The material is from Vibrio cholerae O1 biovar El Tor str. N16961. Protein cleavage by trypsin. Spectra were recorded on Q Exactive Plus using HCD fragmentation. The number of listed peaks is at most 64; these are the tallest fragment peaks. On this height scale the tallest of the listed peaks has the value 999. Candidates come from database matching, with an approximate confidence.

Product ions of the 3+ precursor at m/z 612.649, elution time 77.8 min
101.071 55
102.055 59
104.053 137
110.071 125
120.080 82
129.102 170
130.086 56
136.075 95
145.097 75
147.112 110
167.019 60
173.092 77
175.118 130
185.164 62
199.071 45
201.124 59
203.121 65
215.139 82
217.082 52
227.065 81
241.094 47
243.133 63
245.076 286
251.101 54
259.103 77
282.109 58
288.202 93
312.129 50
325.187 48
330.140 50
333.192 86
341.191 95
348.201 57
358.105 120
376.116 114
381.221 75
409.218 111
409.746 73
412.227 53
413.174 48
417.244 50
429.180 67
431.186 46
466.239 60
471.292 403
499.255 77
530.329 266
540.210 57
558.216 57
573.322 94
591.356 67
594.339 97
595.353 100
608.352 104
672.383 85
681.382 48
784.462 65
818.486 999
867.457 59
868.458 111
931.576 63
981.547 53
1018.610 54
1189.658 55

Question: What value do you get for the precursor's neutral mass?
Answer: 1834.925 Da, found by subtracting 1.00728 from the m/z and multiplying the difference by 3.

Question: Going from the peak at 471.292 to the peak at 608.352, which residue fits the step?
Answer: They sit 137.060 apart, and that matches histidine (H) (residue mass 137.059).

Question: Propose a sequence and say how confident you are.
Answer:
1. EDMVTAGNSIPLHPGAVK, 0.99

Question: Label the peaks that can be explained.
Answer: a1 = 102.055, immonium M = 104.053, immonium H = 110.071, y1-H2O = 129.102, y1-NH3 = 130.086, int. TA-CO = 145.097, y1 = 147.112, int. TA = 173.092, int. VT = 201.124, a2 = 217.082, b2-H2O = 227.065, int. GNS-H2O = 241.094, b2 = 245.076, int. GNS = 259.103, int. PGAV = 325.187, int. AGNS = 330.140, int. PLH = 348.201, b3-H2O = 358.105, b3 = 376.116, y8++ = 409.746, y5 = 471.292, b5-H2O = 558.216, y6 = 608.352, y14-H2O++ = 672.383, y14++ = 681.382, y8 = 818.486, y9 = 931.576, y10 = 1018.610, y12 = 1189.658

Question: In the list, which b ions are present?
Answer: b2 and b3.

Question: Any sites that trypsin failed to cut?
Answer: None present.

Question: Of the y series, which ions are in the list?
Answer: y1, y5, y6, y8, y9, y10, y12 and y14.